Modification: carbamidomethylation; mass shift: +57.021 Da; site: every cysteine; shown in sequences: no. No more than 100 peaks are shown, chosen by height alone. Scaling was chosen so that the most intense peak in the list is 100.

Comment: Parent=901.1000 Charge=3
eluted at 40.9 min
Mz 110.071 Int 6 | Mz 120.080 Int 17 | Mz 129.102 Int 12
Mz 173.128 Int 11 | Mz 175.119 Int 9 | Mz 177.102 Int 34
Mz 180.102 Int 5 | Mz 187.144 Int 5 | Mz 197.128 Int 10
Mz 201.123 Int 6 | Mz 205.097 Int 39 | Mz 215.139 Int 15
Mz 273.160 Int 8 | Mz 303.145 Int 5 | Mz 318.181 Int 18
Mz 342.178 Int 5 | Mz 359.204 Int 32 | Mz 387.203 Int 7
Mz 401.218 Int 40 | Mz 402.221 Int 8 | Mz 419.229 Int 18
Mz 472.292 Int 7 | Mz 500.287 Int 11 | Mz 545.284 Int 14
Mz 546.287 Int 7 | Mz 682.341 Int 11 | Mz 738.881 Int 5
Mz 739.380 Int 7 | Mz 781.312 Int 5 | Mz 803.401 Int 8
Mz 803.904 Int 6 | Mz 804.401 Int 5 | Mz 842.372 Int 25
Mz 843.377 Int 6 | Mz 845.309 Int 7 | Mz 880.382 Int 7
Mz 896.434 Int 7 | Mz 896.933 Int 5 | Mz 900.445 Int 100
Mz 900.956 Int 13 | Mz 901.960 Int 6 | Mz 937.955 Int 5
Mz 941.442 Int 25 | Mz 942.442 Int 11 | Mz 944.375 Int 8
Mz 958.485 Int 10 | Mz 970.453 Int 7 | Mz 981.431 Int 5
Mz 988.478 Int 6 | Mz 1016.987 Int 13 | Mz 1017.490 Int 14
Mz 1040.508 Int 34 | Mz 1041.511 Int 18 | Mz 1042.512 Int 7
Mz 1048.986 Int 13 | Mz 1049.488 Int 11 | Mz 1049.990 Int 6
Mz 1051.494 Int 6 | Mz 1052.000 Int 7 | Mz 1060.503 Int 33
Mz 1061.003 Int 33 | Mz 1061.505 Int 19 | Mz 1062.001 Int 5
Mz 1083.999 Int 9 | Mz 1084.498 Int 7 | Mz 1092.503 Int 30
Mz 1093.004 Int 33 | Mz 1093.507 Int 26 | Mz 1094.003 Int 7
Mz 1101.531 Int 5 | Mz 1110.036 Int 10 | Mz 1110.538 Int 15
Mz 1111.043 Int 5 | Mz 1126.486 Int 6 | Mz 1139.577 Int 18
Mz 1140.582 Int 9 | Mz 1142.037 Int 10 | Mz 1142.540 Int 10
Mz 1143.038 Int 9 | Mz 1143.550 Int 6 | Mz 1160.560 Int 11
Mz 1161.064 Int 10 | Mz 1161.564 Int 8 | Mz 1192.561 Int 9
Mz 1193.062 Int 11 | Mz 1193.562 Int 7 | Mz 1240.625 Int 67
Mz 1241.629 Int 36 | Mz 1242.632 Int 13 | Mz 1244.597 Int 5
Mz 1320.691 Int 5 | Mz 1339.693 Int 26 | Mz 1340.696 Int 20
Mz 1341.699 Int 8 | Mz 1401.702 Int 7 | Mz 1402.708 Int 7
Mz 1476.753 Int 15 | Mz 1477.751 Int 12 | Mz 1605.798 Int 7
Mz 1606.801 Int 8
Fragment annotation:
ion	m/z
immonium H	110.071
immonium F	120.080
int. TV-CO	173.128
y1+	175.119
a2+	177.102
int. LT-CO	187.144
int. LT-H2O	197.128
int. TV	201.123
b2+	205.097
int. LT	215.139
b3+	318.181
y3-NH3+	342.178
y3+	359.204
b4-H2O+	401.218
b4-H2O+ 13C	402.221
b4+	419.229
b5-H2O+	500.287
y4+	545.284
y4+ 13C	546.287
y5+	682.341
y12++	738.881
y12++ 13C	739.380
y13++	803.401
y13++ 13C	803.904
y13++ 13C2	804.401
y6+	842.372
y6+ 13C	843.377
y15++	896.434
y15++ 13C	896.933
y7+	941.442
y7+ 13C	942.442
y18-CH4SO++	1016.987
y18-CH4SO++ 13C	1017.490
y8+	1040.508
y8+ 13C	1041.511
y8+ 13C2	1042.512
y18++	1048.986
y18++ 13C	1049.488
y18++ 13C2	1049.990
y19-CH4SO++	1060.503
y19-CH4SO++ 13C	1061.003
y19-CH4SO++ 13C2	1061.505
y19-CH4SO++ 13C3	1062.001
y19-NH3++	1083.999
y19-NH3++ 13C	1084.498
y19++	1092.503
y19++ 13C	1093.004
y19++ 13C2	1093.507
y19++ 13C3	1094.003
y20-CH4SO++	1110.036
y20-CH4SO++ 13C	1110.538
y20-CH4SO++ 13C2	1111.043
y9+	1139.577
y9+ 13C	1140.582
y20++	1142.037
y20++ 13C	1142.540
y20++ 13C2	1143.038
y21-CH4SO++	1160.560
y21-CH4SO++ 13C	1161.064
y21-CH4SO++ 13C2	1161.564
y21++	1192.561
y21++ 13C	1193.062
y21++ 13C2	1193.562
y10+	1240.625
y10+ 13C	1241.629
y10+ 13C2	1242.632
y11+	1339.693
y11+ 13C	1340.696
y11+ 13C2	1341.699
y12+	1476.753
y12+ 13C	1477.751
y13+	1605.798
y13+ 13C	1606.801
Proposed peptides:
1. GFLTVSGTM(ox)ADEHVTVVVCHWPSR (0.99)
Mods: oxidation on M9
Elemental formula: C118H181N33O36S2
Precursor error: -0.2 ppm
Explained intensity: 80%
Bond coverage: 18 of 23
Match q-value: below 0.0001
Order not fixed by the main ion series: G1-F2, G7-M9, A10-D11, P22-S23

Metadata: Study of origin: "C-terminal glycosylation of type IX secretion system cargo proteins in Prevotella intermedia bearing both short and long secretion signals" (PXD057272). Taxonomy: Prevotella intermedia ATCC 25611 = DSM 20706. Conditions of this sample: strain: ATCC 25611; medium: brain-heart infusion and tryptic soy broth with hemin, vitamin K and cysteine; time: 24 h growth. Protein digestion was performed with trypsin. Measurements were performed with Orbitrap Fusion Lumos as the instrument.